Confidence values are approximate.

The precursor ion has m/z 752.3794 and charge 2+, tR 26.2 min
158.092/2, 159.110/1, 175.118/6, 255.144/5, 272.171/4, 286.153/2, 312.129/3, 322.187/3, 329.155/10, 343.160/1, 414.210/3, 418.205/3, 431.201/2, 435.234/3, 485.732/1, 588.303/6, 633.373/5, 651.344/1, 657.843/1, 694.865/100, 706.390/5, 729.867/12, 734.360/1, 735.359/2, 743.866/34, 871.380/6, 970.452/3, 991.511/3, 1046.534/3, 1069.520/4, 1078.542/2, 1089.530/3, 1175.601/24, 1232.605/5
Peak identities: 175.118: y1 +R | 272.171: y2 +P | 435.234: y3 +Y | 633.373: y5 +VV | 991.511: y9 | 1078.542: y10 +S | 1175.601: y11 +P | 588.303: y11^2 | 694.865: y13^2 +GR | 329.155: b3 +N[Deamidated]GR | 871.380: b9 | 970.452: b10 +V | 485.732: b10^2 | 1069.520: b11 +V | 158.092: y1-NH3 | 255.144: y2-NH3 | 418.205: y3-NH3 | 657.843: y12-NH3^2 | 312.129: b3-NH3 | 743.866: precursor-NH3^2 | 343.160: PSGT internal
First choice: N[Deamidated]GRPSGTAEVVYPR 0.99
Error: -2.3 ppm
Explained intensity: 84%
Bonds covered: 9 of 13
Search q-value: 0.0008
Measured neutral mass: 1502.744 Da

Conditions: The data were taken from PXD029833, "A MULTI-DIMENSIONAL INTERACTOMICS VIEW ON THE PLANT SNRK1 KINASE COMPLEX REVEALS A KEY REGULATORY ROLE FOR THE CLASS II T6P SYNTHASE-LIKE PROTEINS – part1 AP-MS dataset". The sample under study is from Arabidopsis thaliana. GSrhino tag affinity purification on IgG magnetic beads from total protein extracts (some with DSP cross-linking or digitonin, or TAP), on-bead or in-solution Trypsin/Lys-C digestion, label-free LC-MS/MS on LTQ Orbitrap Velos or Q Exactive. Proteins were digested with trypsin.